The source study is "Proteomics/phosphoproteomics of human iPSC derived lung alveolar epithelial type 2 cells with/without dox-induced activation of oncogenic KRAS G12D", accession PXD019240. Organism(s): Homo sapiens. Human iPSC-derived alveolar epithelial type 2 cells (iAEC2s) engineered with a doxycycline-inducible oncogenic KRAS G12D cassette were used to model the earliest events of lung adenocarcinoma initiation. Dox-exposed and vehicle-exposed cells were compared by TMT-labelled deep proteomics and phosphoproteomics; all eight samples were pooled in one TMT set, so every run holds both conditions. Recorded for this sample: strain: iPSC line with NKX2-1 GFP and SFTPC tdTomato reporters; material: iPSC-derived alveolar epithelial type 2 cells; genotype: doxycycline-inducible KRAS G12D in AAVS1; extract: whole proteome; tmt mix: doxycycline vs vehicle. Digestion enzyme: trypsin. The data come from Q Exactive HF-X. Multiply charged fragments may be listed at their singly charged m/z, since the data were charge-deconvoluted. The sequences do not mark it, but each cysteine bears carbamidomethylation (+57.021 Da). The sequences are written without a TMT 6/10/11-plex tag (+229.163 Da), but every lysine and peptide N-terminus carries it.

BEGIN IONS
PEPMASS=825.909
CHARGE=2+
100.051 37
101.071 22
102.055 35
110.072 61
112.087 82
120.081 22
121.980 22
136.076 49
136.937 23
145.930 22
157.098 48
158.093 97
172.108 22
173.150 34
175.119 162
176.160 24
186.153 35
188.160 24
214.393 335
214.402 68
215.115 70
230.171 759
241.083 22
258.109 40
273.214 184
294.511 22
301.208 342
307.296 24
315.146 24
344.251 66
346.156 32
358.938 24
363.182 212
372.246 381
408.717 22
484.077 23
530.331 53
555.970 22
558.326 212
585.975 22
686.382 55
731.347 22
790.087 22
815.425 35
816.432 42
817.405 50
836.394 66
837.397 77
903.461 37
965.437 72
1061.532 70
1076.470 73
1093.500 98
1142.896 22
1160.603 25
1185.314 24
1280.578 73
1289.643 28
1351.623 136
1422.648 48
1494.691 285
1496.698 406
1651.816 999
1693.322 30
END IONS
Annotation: 175.119 = y1+ +R, 363.182 = y3+ +MG, 836.394 = y8+, 965.437 = y9+ +E, 1093.500 = y10+ +Q, 301.208 = b1+ +A, 372.246 = b2+ +A, 558.326 = b3+ +W, 686.382 = b4+ +Q, 815.425 = b5+ +E, 158.093 = y1-NH3+, 215.115 = y2-NH3+, 346.156 = y3-NH3+, 731.347 = y7-H2O+, 1076.470 = y10-NH3+, 273.214 = a1+, 344.251 = a2+, 530.331 = a3+, 817.405 = prec-NH3++, 101.071 = immonium Q, 102.055 = immonium E, 112.087 = immonium R-NH3, 230.171 = tag ion
Shortlist:
1. AAWQESTGVEMGR | 99%
Chemical formula: C67[13C]4H112N19[15N]O23S; Matched intensity: 48%; From protein: Insulin receptor substrate 1 (IRS1, P35568); Measured neutral mass: 1649.803 Da; Stretches of unproven order: S6-E10, M11-G12